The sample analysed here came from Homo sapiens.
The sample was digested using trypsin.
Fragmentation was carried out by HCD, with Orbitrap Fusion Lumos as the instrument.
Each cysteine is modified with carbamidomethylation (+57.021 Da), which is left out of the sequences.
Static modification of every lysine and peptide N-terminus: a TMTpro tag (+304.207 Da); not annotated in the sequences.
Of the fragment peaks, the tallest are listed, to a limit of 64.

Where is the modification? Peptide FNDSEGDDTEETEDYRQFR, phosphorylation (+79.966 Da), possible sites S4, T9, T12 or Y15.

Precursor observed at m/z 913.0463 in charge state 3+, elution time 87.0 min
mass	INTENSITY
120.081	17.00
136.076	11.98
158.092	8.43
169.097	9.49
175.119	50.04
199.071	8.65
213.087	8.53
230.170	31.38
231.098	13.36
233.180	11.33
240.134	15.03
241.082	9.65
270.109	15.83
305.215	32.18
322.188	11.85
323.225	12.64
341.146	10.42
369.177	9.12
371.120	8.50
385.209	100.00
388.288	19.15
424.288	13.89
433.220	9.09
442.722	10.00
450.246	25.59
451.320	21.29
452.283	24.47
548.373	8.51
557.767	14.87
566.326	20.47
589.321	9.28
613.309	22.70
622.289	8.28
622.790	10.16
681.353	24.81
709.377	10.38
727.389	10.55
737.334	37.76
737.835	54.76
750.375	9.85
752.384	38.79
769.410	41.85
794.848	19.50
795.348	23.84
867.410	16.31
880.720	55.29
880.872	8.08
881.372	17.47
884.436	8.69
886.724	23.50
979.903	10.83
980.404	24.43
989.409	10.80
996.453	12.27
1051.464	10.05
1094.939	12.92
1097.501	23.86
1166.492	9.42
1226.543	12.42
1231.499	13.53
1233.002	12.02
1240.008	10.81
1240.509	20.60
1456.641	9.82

S4 carries the modification: FNDS[+79.9663]EGDDTEETEDYRQFR. y11++ at 737.334, y12++ at 794.848 and y14++ at 880.872 will fit S4 but will not fit T9. The fragment evidence, y8++ at 557.767, y11++ at 737.334 and y12++ at 794.848, agrees with S4 but not with T12. The evidence from y5++ at 385.209, y11++ at 737.334 and y5 at 769.410 fits S4 and not Y15.

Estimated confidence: confident
Marked peaks:
175.119 → y1
322.188 → y2
450.246 → y3
769.410 → y5
385.209 → y5++
884.436 → y6
442.722 → y6++
557.767 → y8++
622.289 → y9++
737.334 → y11++
794.848 → y12++
880.872 → y14++
452.283 → b1
566.326 → b2
681.353 → b3
158.092 → y1-NH3
433.220 → y3-NH3
589.321 → y4-NH3
752.384 → y5-NH3
867.410 → y6-NH3
996.453 → y7-NH3
1097.501 → y8-NH3
1226.543 → y9-NH3
1456.641 → y11-NH3
979.903 → y16-H3PO4++
750.375 → b4-H3PO4
1051.464 → b7-H3PO4
1166.492 → b8-H3PO4
424.288 → a1
213.087 → internal-TE-H2O
231.098 → internal-TE
120.081 → imm(F)
136.076 → imm(Y)
305.215 → intact tag
622.790 → y9++ isotope
737.835 → y11++ isotope
795.348 → y12++ isotope
980.404 → y16-H3PO4++ isotope